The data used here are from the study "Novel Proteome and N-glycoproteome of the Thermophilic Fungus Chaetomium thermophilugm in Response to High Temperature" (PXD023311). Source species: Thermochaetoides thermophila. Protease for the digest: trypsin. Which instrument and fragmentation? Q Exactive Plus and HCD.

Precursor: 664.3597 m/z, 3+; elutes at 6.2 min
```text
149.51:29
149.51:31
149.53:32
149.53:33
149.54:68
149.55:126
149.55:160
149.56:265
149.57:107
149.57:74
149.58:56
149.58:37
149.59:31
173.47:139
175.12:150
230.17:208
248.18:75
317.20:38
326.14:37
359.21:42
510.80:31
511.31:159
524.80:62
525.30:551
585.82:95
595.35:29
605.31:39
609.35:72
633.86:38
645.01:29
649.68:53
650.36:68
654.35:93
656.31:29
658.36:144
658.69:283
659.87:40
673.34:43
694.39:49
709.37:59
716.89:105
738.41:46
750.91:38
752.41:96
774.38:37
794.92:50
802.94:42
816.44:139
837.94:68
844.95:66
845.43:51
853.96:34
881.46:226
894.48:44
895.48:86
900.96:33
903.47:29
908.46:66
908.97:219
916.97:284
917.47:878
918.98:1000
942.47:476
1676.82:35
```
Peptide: [TMT6plex]-SSSNSK[TMT6plex]PATNAQGQR (99%)
Modifications: a TMT 6/10/11-plex tag on the N-terminus and a TMT 6/10/11-plex tag on K6; Formula: C75[13C]8H141N25[15N]2O29; Calculated mass: 1990.0598 Da; Precursor error: -1.2 ppm; Matched intensity: 33%; Bond coverage: 11 of 14; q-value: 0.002; Source protein: Uncharacterized protein (CTHT_0002860, G0RZG3); Protein's organism: Chaetomium thermophilum; Cleavage: one end was not made by the enzyme; Residues whose order the peaks leave open: S5-K6, P7-A8
Fragment assignments:
y_1 175.12
intact tag 230.17
b_1 317.20
b_6²⁺ 525.30
b_4 605.31
b_8²⁺ 609.35
y_6-NH3 656.31
parent-H2O³⁺ 658.36
parent-NH3³⁺ 658.69
b_9²⁺ 659.87
y_6 673.34
b_10²⁺ 716.89
y_12²⁺ 750.91
b_11²⁺ 752.41
y_7 774.38
b_12²⁺ 816.44
y_14²⁺ 837.94
b_13²⁺ 844.95
y_9 942.47